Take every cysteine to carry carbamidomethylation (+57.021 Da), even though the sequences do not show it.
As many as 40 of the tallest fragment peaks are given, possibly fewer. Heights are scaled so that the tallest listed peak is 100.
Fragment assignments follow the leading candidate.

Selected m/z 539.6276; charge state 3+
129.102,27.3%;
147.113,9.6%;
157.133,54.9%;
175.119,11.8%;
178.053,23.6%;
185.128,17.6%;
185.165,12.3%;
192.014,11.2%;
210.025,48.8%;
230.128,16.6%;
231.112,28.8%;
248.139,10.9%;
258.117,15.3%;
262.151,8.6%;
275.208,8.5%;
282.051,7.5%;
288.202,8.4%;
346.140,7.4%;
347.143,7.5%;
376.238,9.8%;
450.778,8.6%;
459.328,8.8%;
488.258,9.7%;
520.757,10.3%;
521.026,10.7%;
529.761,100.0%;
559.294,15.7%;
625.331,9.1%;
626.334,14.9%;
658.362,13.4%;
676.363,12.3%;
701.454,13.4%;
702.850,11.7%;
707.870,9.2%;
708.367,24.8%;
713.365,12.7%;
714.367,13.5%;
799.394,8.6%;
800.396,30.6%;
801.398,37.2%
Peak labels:
ion	m/z
y1-H2O	129.102
y1	147.113
a2	157.133
b2	185.128
y2	275.208
y8++	450.778
y4	459.328
y6	701.454
y12-H2O++	707.870
y12-NH3++	708.367
Ranking:
1) ALQEQM[Oxidation]AQLEALKK: 90%
Molecular formula: C69H121N19O23S
Share of listed intensity explained: 25%

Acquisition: The sample: material: biological traces on historical clothing; extract: SDS-PAGE single band, trypsin digest. Protein cleavage by trypsin. Data acquired on Orbitrap Astral.